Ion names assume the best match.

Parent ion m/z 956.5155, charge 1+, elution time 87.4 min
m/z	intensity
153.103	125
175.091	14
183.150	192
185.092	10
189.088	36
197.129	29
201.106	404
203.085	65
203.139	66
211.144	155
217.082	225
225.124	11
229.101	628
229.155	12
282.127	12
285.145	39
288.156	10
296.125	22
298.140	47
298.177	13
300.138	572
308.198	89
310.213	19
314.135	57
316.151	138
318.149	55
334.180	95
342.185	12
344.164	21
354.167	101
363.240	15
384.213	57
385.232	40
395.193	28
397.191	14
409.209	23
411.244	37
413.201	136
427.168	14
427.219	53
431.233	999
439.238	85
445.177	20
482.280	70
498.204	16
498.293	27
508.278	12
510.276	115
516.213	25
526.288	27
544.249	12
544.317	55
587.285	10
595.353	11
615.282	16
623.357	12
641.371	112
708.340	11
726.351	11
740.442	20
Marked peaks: [(203.139, "y2 +AI"), (334.180, "y3 +M"), (431.233, "y4 +P"), (544.317, "y5 +L"), (641.371, "y6 +P"), (740.442, "y7 +V"), (217.082, "b2 +SE"), (316.151, "b3 +V"), (413.201, "b4 +P"), (526.288, "b5 +L"), (395.193, "b4-H2O"), (508.278, "b5-H2O"), (189.088, "a2"), (288.156, "a3"), (498.293, "a5"), (300.138, "int(PMA)"), (308.198, "int(PLP)"), (310.213, "int(VPL)"), (342.185, "int(LPM)"), (439.238, "int(PLPM)"), (510.276, "int(PLPMA)")]
Sequence: SEVPLPMAI, 0.99
PTMs: none
Theoretical neutral mass: 955.5049 Da
Explained intensity: 54%
Species: Homo sapiens
Order taken from the database: S1-E2, A8-I9

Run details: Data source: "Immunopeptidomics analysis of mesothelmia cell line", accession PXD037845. Species of origin: Homo sapiens. The peptides were analyzed without enzymatic digestion. The measurements were made on Orbitrap Fusion.